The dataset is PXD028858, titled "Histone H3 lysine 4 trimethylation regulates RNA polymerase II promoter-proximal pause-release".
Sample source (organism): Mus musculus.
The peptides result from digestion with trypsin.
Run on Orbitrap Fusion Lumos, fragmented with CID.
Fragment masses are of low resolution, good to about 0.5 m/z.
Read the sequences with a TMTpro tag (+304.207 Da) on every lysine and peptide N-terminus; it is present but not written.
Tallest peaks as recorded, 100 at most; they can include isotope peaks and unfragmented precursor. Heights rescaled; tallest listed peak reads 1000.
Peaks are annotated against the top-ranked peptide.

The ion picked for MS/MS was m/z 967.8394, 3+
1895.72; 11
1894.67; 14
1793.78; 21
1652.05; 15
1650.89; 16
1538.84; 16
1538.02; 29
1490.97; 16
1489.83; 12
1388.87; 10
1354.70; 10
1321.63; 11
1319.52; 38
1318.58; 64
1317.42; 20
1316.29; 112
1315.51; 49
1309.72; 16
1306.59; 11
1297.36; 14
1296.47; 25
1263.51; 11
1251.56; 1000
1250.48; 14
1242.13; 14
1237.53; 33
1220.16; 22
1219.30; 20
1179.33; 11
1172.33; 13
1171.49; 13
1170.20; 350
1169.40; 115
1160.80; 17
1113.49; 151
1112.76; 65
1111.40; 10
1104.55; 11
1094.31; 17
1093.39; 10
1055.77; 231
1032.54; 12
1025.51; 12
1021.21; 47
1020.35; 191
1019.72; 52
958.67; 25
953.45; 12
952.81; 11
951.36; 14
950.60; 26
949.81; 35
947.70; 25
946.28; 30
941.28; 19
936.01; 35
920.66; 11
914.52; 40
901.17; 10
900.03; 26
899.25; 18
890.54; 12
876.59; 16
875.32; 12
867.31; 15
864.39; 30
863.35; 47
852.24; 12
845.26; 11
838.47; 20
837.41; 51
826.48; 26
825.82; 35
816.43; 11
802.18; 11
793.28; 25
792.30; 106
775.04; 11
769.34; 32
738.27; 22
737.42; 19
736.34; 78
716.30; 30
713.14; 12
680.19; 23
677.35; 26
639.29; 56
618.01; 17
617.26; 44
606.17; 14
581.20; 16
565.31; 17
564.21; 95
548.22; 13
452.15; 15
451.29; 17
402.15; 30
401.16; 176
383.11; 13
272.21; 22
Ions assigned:
y10 1251.56
b16++ 1055.77
b15++ 1020.35
y3 401.16
b17++ 1113.49
b18++ 1169.40
y6 792.30
y4 564.21
b4 736.34
b5 837.41
b20++ 1315.51
y7 863.35
b12++ 825.82
b11++ 769.34
y3 M+1 402.15
y7 M+1 864.39
y5 677.35
y6 M+1 793.28
y2 272.21
b5 M+1 838.47
b4 M+1 737.42
y4 M+1 565.31
Call: FGQVTPM(+15.99)EVDILFQLADLYEPR, probability 99%
Mods: oxidation on M7; Calculated mass: 2900.4955 Da; Precursor error: +0.3 ppm; Cleavages seen: 10 of 21; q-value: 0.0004; Species: Mus musculus; Measured neutral mass: 2900.496 Da